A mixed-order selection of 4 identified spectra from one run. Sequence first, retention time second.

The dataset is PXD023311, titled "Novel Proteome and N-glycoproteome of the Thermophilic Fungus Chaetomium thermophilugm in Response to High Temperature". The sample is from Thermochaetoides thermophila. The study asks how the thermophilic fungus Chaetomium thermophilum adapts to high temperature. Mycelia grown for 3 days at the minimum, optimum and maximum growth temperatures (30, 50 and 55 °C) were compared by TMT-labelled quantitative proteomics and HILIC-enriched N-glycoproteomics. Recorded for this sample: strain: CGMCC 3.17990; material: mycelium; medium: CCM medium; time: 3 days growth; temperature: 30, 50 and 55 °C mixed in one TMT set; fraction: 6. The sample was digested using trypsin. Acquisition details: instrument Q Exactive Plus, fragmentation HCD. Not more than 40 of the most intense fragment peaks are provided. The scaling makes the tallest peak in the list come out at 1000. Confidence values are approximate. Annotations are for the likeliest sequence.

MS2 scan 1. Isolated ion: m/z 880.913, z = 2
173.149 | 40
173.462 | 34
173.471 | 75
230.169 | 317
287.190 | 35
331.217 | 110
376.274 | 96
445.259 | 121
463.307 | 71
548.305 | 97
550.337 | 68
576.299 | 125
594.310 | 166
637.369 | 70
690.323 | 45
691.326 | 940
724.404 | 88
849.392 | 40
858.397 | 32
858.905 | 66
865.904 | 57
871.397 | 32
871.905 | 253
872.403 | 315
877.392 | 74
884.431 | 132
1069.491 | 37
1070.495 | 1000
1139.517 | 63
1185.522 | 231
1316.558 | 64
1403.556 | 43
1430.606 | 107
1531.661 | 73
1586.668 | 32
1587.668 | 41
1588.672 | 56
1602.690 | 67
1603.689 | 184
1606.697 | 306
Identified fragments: 376.27 -> y1 | 463.31 -> y2 | 550.34 -> y3 | 637.37 -> y4 | 724.40 -> y5 | 884.43 -> y6 | 1070.50 -> y8 | 1185.52 -> y9 | 1316.56 -> y10 | 1430.61 -> y11 | 331.22 -> b1 | 445.26 -> b2 | 576.30 -> b3 | 691.33 -> b4 | 877.39 -> b6 | 548.31 -> a3 | 849.39 -> a6 | 871.91 -> parent-H2O++ | 872.40 -> parent-NH3++ | 230.17 -> intact tag
Best candidate: [TMT6plex]-TNMN[Deamidated]GEC[Carbamidomethyl]SSSSK[TMT6plex] [very high, 99%]
tR = 9.8 min

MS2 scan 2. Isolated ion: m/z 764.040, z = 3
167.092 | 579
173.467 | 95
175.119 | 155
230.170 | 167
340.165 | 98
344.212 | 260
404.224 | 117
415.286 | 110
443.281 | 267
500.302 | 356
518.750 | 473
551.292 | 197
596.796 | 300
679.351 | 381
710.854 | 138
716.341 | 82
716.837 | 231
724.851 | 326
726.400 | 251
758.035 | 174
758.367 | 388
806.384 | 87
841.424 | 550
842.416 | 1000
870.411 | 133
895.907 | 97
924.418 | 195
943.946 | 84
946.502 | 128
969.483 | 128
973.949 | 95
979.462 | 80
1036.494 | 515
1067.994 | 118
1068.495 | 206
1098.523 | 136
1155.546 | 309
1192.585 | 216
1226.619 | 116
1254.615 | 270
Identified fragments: 175.12 -> y1 | 404.22 -> y4 | 551.29 -> y5 | 679.35 -> y6 | 842.42 -> y7 | 1036.49 -> y8 | 518.75 -> y8++ | 1192.59 -> y10 | 596.80 -> y10++ | 895.91 -> y15++ | 924.42 -> y16++ | 973.95 -> y17++ | 344.21 -> b1 | 443.28 -> b2 | 500.30 -> b3 | 726.40 -> b5 | 841.42 -> b6 | 969.48 -> b7 | 1098.52 -> b8 | 1155.55 -> b9 | 1254.62 -> b10 | 724.85 -> b11++ | 806.38 -> b12++ | 870.41 -> b13++ | 943.95 -> b14++ | 979.46 -> b15++ | 716.84 -> y12-NH3++ | 716.34 -> b11-NH3++ | 415.29 -> a2 | 1226.62 -> a10 | 758.04 -> parent-H2O+++ | 758.37 -> parent-NH3+++ | 230.17 -> intact tag
Best candidate: [TMT6plex]-NVGPEDQEGVH[Carbamidomethyl]YQFAGTR [high, 90%]
tR = 15.6 min

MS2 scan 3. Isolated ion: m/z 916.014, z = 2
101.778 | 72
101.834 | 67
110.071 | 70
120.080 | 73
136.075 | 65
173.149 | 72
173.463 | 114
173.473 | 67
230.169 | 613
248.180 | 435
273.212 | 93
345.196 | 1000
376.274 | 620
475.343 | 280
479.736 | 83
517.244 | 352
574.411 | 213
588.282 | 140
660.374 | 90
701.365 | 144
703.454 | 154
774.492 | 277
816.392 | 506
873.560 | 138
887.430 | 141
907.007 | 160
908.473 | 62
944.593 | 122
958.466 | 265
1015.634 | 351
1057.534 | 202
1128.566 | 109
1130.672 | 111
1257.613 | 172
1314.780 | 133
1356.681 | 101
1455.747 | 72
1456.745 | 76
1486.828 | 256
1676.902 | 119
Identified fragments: 376.27 -> y1 | 475.34 -> y2 | 574.41 -> y3 | 703.45 -> y4 | 774.49 -> y5 | 873.56 -> y6 | 944.59 -> y7 | 1015.63 -> y8 | 1314.78 -> y11 | 1486.83 -> y13 | 345.20 -> b1 | 517.24 -> b3 | 588.28 -> b4 | 701.37 -> b5 | 816.39 -> b6 | 887.43 -> b7 | 958.47 -> b8 | 1057.53 -> b9 | 1128.57 -> b10 | 1257.61 -> b11 | 1356.68 -> b12 | 1455.75 -> b13 | 907.01 -> parent-H2O++ | 230.17 -> intact tag | 1456.75 -> b13 13C
Best candidate: [TMT6plex]-N[Deamidated]GDAIDAAVAEVVK[TMT6plex] [very high, 99%]
tR = 31.8 min

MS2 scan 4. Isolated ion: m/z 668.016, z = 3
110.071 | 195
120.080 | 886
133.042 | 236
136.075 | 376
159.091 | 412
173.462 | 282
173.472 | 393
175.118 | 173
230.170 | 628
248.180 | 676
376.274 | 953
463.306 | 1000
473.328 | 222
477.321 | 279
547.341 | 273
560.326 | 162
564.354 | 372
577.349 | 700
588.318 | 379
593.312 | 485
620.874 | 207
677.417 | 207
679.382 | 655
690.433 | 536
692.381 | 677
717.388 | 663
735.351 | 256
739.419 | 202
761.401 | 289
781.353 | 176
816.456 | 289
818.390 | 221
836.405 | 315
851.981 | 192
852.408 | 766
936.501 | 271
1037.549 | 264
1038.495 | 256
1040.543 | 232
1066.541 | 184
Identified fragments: 376.27 -> y1 | 463.31 -> y2 | 577.35 -> y3 | 690.43 -> y4 | 936.50 -> y6 | 1037.55 -> y7 | 593.31 -> b3 | 692.38 -> b4 | 852.41 -> b5 | 1066.54 -> b7 | 560.33 -> y3-NH3 | 120.08 -> imm. F | 133.04 -> imm. C(cam) | 230.17 -> intact tag
Best candidate: [TMT6plex]-SFEVC[Carbamidomethyl]ITN[Deamidated]MLNSK[TMT6plex] [very high, 98%]
tR = 29.5 min